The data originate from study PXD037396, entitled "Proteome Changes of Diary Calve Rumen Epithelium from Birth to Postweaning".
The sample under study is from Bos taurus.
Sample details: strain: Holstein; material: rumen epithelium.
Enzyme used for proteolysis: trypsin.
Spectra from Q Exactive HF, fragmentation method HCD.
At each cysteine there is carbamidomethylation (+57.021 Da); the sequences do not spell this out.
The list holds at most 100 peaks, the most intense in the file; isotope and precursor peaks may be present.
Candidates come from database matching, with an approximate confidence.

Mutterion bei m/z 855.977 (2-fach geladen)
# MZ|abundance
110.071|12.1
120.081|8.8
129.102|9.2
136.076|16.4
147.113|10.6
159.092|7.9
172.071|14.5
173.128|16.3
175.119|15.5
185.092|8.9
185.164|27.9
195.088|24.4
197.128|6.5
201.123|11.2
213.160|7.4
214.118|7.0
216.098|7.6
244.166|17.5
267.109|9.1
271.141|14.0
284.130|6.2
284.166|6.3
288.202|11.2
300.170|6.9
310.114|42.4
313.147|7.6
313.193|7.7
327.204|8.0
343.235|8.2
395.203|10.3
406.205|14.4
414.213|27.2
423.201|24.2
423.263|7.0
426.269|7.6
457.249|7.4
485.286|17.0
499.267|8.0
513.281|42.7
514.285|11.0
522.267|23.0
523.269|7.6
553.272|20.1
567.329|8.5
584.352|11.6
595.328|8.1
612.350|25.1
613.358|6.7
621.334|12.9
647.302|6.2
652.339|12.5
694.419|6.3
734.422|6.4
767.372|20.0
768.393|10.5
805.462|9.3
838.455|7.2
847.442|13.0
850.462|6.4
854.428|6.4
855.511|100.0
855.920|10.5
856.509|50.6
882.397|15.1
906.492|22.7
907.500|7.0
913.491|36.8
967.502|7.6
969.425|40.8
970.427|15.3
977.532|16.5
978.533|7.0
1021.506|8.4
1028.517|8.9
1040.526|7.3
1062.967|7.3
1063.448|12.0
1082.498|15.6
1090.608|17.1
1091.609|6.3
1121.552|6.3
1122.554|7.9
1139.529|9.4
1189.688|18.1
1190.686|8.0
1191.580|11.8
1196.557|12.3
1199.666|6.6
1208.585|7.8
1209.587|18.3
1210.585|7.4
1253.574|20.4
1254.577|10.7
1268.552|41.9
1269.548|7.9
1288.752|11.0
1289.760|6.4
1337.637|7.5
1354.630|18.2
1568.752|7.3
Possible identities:
1. GHDIVVLAPDASIYIK (prob. 0.99)
Elemental formula: C79H127N19O23; Explained intensity: 25%; Cleavages seen: 10 of 15; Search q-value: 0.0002; Taxon: Bos taurus
Fragment ions:
110.07	Imm-H
129.10	y1-18
136.08	Imm-Y
147.11	y1
195.09	b2
310.11	b3
395.20	a4
423.20	b4
423.26	y3
522.27	b5
523.27	b5 isotope
621.33	b6
647.30	int(PDASIY)
694.42	y6
734.42	b7
805.46	b8
906.49	y8
907.50	y8 isotope
977.53	y9
978.53	y9 isotope
1090.61	y10
1091.61	y10 isotope
1189.69	y11
1190.69	y11 isotope
1288.75	y12
1289.76	y12 isotope
Probably mixed in: VITNFNSAHDTDQNLSVDVYYDPLGRPMDK [z=4] - b2 213.16, y8 913.49, y9 1028.52, y10 1191.58, y13 1568.75